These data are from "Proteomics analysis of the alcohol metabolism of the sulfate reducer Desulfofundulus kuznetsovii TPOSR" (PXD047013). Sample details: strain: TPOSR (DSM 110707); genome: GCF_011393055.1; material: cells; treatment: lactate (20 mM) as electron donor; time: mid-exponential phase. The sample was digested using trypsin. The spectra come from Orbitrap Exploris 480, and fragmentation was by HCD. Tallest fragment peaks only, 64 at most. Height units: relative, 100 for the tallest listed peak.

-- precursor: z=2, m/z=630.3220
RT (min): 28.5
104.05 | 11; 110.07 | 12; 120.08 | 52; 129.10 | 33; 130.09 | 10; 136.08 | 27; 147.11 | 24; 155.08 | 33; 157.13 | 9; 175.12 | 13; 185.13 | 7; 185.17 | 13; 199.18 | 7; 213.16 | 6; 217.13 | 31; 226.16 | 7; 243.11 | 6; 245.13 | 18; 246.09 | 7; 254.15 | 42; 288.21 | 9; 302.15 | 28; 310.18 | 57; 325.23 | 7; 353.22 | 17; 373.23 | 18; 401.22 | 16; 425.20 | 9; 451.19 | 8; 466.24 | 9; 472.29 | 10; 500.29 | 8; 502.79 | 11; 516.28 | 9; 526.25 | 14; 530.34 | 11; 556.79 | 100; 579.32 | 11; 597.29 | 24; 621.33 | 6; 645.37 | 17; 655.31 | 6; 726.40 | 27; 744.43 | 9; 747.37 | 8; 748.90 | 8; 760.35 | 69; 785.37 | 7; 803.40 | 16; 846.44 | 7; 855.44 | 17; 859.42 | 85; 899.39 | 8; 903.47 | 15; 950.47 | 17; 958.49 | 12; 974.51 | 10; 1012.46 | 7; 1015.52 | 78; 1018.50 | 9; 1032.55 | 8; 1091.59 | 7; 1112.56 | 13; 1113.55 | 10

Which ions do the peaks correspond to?
  120.08 imm(F)
  129.10 y1-H2O
  130.09 y1-NH3
  136.08 imm(Y)
  147.11 y1
  155.08 internal PG
  217.13 a2
  245.13 b2
  254.15 internal PGV
  302.15 b3
  310.18 y2
  353.22 internal PGVV
  373.23 a4
  401.22 b4
  425.20 y3
  451.19 internal YATD
  472.29 a5
  500.29 b5
  516.28 internal PGVVY
  526.25 y4
  556.79 y10++
  597.29 y5
  760.35 y6
  859.42 y7
  950.47 b9
  958.49 y8
  1015.52 y9
  1112.56 y10

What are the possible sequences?
- FPGVVYATDYK - confident

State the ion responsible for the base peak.
The identity of the m/z 556.79 peak is y10++: the last 10 residues (PGVVYATDYK), charge 2+.

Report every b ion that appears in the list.
b2, b3, b4, b5 and b9.